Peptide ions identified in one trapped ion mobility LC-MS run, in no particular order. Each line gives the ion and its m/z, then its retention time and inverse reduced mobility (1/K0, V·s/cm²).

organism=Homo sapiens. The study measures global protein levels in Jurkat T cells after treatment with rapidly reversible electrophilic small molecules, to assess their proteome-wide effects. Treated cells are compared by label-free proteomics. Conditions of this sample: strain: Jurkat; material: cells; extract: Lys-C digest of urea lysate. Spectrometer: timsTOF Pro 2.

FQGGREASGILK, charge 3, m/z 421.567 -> 1/K0 0.752, RT 22.3 min
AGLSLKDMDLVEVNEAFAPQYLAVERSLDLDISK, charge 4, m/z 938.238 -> 1/K0 1.116, RT 50.5 min
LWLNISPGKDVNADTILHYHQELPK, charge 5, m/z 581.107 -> 1/K0 0.875, RT 38.4 min
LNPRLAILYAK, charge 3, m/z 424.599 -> 1/K0 0.722, RT 31.8 min
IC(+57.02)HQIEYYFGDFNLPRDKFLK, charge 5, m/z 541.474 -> 1/K0 0.807, RT 38.5 min
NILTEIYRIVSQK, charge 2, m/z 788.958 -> 1/K0 1.034, RT 49.9 min
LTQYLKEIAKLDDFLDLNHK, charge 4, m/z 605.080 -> 1/K0 0.827, RT 43.2 min
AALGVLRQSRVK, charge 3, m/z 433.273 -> 1/K0 0.727, RT 20.6 min
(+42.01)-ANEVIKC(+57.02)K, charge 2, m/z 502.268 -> 1/K0 0.826, RT 21.8 min
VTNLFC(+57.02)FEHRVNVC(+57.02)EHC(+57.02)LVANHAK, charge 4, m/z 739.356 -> 1/K0 0.917, RT 30.9 min
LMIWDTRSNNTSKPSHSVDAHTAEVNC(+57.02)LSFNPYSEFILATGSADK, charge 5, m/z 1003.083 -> 1/K0 1.131, RT 41.9 min
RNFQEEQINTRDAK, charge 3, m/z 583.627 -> 1/K0 0.848, RT 17.7 min
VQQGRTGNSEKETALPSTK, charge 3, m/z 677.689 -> 1/K0 0.840, RT 15.7 min
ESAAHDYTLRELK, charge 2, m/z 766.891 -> 1/K0 1.022, RT 22.4 min
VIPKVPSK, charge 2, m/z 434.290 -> 1/K0 0.829, RT 19.2 min
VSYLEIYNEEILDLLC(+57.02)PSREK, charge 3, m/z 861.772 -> 1/K0 1.056, RT 51.9 min
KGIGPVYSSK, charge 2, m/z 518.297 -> 1/K0 0.846, RT 18.8 min
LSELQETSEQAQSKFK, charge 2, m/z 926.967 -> 1/K0 1.188, RT 26.3 min
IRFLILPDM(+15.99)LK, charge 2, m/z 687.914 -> 1/K0 0.982, RT 40.0 min
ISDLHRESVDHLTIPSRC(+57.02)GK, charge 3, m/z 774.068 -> 1/K0 0.937, RT 23.2 min
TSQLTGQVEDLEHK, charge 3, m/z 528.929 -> 1/K0 0.770, RT 25.7 min
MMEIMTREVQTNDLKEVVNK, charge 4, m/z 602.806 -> 1/K0 0.861, RT 32.2 min
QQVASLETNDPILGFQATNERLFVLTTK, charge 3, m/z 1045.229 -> 1/K0 1.088, RT 45.1 min
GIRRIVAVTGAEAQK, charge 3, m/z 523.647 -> 1/K0 0.856, RT 21.0 min
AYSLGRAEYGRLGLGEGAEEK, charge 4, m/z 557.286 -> 1/K0 0.863, RT 28.5 min